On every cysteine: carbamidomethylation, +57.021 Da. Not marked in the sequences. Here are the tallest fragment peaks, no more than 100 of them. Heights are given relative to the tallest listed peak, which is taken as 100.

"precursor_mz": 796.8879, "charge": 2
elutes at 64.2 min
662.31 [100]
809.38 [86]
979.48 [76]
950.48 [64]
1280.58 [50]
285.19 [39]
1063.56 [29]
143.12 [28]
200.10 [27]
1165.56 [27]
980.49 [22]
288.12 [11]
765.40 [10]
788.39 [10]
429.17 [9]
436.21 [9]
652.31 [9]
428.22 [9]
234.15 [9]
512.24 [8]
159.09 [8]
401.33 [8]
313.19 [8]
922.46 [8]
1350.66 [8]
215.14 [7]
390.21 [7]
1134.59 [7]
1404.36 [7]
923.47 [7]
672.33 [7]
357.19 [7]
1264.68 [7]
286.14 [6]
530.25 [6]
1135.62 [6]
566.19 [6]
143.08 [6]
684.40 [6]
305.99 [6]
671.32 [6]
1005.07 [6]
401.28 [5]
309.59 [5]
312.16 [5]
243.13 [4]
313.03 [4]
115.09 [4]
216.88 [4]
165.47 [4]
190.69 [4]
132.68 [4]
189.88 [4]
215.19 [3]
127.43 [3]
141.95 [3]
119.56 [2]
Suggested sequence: AAGIDWGIFPESDSK (0.99)
Formula: C72H105N17O24 | Calculated monoisotopic mass: 1591.7518 Da | Intensity explained: 57% | From protein: CDK5 regulatory subunit-associated protein 3 (CDK5RAP3, Q96JB5) | Location: 289-303 | Organism: Homo sapiens | Residues the ladder does not order: P10-E11, S12-D13, S14-K15
Assignments: y6 662.31, y7 809.38, y9 979.48, y11 1280.58, a4 285.19, b3 200.10, y10 1165.56, y4 436.21, b5 428.22, y2 234.15, imm W 159.09, b4 313.19, y8 922.46, internal-GID 286.14, b2 143.08, b7 671.32, a2 115.09

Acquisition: The material is from Homo sapiens. Ions fragmented via HCD.